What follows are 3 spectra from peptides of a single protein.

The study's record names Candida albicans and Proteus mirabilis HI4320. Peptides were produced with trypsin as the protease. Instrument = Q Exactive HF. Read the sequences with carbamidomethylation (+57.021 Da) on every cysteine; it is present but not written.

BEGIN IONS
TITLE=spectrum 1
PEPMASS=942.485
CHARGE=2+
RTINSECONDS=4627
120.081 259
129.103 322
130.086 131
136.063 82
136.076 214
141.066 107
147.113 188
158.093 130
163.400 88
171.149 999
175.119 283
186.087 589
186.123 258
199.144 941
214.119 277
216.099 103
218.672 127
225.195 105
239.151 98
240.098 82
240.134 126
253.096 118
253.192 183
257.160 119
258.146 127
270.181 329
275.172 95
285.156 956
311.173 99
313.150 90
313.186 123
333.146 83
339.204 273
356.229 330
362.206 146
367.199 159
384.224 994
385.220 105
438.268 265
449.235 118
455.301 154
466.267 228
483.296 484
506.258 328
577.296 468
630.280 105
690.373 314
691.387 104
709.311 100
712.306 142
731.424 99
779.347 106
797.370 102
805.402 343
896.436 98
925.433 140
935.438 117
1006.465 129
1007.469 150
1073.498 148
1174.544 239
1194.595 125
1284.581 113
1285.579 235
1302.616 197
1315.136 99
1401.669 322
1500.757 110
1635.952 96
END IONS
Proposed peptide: VVANVVQTMHDIAGSSQK (99%)
Fragment annotation:
129.103 y1-H2O
130.086 y1-NH3
147.113 y1
158.093 int. AN-CO
171.149 a2
186.087 int. AN
186.123 int. NV-CO
199.144 b2
214.119 int. NV
216.099 int. SQ
253.096 int. HD
257.160 y2-H2O
258.146 y2-NH3
270.181 b3
275.172 y2
285.156 int. VAN
313.186 int. NVV
356.229 a4
362.206 y3
367.199 b4-NH3
384.224 b4
449.235 y4
455.301 a5
466.267 b5-NH3
483.296 b5
506.258 y5
577.296 y6
690.373 y7
805.402 y8
925.433 y9-NH3
1073.498 y10
1174.544 y11
1194.595 b11
1284.581 y12-H2O
1285.579 y12-NH3
1302.616 y12
1401.669 y13
1500.757 y14

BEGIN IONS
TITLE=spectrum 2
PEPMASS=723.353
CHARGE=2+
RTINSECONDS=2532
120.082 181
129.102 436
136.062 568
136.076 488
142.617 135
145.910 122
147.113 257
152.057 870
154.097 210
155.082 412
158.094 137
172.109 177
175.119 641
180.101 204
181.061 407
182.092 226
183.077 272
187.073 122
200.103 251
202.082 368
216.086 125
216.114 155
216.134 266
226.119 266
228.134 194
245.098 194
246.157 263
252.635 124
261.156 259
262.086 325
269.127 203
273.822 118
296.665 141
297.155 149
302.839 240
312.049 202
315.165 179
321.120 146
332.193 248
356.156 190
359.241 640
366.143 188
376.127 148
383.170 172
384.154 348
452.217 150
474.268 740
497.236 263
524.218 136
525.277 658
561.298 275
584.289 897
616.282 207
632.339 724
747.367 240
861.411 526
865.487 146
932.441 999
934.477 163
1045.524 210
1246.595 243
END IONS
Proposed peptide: QASNLANDASDIAR (99%)
Fragment annotation:
158.094 y1-NH3
172.109 a2
175.119 y1
182.092 b2-H2O
183.077 b2-NH3
187.073 int. DA
200.103 b2
202.082 int. SN
228.134 int. NL
246.157 y2
269.127 b3-H2O
297.155 int. SNL-H2O
315.165 int. SNL
359.241 y3
383.170 b4-H2O
384.154 b4-NH3
474.268 y4
497.236 b5-NH3
561.298 y5
632.339 y6
747.367 y7
861.411 y8
932.441 y9
1045.524 y10
1246.595 y12

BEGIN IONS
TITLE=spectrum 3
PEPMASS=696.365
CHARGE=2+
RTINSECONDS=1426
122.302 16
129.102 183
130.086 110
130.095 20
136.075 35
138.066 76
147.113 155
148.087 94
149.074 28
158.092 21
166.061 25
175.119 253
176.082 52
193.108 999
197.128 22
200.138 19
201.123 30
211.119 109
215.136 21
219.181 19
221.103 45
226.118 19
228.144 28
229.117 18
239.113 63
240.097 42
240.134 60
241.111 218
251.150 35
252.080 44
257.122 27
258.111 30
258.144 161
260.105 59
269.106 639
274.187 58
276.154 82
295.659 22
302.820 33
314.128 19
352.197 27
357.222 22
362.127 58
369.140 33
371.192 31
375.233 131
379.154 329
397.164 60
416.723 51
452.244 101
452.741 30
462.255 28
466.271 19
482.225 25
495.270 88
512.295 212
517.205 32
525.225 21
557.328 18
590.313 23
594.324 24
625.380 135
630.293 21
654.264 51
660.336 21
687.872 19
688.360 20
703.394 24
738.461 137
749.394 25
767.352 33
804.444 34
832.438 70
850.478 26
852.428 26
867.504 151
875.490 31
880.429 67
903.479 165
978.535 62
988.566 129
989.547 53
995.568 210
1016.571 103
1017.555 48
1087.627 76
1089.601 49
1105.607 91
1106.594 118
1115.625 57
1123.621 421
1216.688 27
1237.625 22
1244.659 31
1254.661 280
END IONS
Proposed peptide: HMQQELIHTVR (99%)
Fragment annotation:
158.092 y1-NH3
175.119 y1
201.123 int. TV
211.119 int. HT-CO
221.103 int. HT-H2O
239.113 int. HT
241.111 a2
251.150 int. IH
257.122 int. QQ
260.105 int. MQ
269.106 b2
274.187 y2
352.197 int. IHT
357.222 y3-H2O
371.192 int. QEL
375.233 y3
379.154 b3-H2O
397.164 b3
495.270 y4-NH3
512.295 y4
517.205 int. MQQE
525.225 b4
625.380 y5
654.264 b5
738.461 y6
767.352 b6
850.478 y7-NH3
867.504 y7
880.429 b7
978.535 y8-NH3
995.568 y8
1105.607 y9-H2O
1106.594 y9-NH3
1123.621 y9
1237.625 y10-NH3
1254.661 y10
Likely interfering peptide: ARPHQLEAIVEK (2+, m/z 695.89): y1 147.113, b2 228.144, y2 276.154, b4 462.255, b5 590.313, b7 832.438, b8 903.479, b10 1115.625

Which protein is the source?
Methyl-accepting chemotaxis protein (PMI1666, B4EYQ1, Proteus mirabilis).

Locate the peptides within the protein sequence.
HMQQELIHTVR (261-271), QASNLANDASDIAR (328-341), VVANVVQTMHDIAGSSQK (346-363).

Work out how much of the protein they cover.
Out of 568 residues, 43; that is 8%.